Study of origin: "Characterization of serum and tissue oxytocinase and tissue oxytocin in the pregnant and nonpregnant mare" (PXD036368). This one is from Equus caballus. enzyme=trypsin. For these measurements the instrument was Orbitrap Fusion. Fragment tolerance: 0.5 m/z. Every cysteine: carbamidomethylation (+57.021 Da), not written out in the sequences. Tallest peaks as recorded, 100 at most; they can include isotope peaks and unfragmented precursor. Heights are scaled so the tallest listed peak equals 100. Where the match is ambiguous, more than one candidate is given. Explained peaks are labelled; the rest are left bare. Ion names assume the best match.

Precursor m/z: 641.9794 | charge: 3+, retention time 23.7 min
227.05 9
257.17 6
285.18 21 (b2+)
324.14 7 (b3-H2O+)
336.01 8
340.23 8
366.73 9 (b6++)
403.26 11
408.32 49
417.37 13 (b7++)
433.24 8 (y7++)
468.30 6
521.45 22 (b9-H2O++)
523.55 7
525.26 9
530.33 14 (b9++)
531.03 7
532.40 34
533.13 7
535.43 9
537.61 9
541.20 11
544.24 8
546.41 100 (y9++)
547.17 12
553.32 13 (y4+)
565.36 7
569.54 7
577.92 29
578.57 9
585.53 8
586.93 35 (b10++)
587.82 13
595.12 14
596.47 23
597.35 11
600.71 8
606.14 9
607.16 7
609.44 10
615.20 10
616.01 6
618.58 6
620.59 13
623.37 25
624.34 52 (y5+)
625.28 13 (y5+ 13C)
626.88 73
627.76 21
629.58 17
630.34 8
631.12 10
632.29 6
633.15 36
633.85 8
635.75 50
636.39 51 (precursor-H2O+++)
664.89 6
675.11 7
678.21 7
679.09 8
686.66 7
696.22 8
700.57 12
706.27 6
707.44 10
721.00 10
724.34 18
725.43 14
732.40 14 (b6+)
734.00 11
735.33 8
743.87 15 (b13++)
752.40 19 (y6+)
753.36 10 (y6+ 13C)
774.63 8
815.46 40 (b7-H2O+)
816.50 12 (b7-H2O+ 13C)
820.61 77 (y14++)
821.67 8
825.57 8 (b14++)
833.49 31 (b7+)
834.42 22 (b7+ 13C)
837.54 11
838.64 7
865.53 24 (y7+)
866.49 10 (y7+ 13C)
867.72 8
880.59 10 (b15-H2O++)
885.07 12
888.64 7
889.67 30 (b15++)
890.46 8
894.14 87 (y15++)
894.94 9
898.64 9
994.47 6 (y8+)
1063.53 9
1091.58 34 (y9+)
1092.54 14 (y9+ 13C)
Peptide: HFGKDFTPELQAS(fo)YQK - 90%
Modified residues: formylation on S13
Elemental formula: C88H126N22O27
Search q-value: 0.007
Source protein: Hemoglobin subunit beta (HBB, P02062)
Neutral mass: 1922.916 Da